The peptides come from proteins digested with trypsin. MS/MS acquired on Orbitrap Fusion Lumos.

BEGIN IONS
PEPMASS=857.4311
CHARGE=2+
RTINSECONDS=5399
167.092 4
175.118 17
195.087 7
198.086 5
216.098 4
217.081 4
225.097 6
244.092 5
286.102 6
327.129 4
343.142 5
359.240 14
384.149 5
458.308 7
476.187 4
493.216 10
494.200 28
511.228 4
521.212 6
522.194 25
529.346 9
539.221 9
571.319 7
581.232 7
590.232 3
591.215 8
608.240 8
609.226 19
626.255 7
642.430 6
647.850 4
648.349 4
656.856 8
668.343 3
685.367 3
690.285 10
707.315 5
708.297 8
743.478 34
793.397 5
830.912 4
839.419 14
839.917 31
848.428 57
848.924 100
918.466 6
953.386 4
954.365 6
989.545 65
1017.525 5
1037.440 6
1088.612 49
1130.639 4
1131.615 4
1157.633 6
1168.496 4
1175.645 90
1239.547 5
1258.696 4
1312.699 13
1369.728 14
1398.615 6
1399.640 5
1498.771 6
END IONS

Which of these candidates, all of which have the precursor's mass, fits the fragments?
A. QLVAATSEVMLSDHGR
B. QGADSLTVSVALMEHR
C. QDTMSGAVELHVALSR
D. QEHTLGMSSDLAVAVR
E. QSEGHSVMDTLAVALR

Answer: E, QSEGHSVMDTLAVALR.

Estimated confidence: very strong
Peak assignments: 175.118 (y1 +R) | 359.240 (y3 +AL) | 458.308 (y4 +V) | 529.346 (y5 +A) | 642.430 (y6 +L) | 743.478 (y7 +T) | 989.545 (y9 +MD) | 1088.612 (y10 +V) | 1175.645 (y11 +S) | 1312.699 (y12 +H) | 656.856 (y12++) | 1369.728 (y13 +G) | 685.367 (y13++) | 1498.771 (y14 +E) | 793.397 (y15++ +S) | 216.098 (b2 +QS) | 539.221 (b5 +EGH) | 626.255 (b6 +S) | 1157.633 (y11-H2O) | 647.850 (y12-H2O++) | 648.349 (y12-NH3++) | 198.086 (b2-H2O) | 327.129 (b3-H2O) | 384.149 (b4-H2O) | 521.212 (b5-H2O) | 522.194 (b5-NH3) | 608.240 (b6-H2O) | 609.226 (b6-NH3) | 707.315 (b7-H2O) | 708.297 (b7-NH3) | 953.386 (b9-H2O) | 954.365 (b9-NH3) | 1168.496 (b11-NH3) | 511.228 (a5) | 848.428 (p-H2O++) | 848.924 (p-NH3++) | 167.092 (GH-CO internal) | 195.087 (GH internal) | 217.081 (SE internal) | 225.097 (HS internal)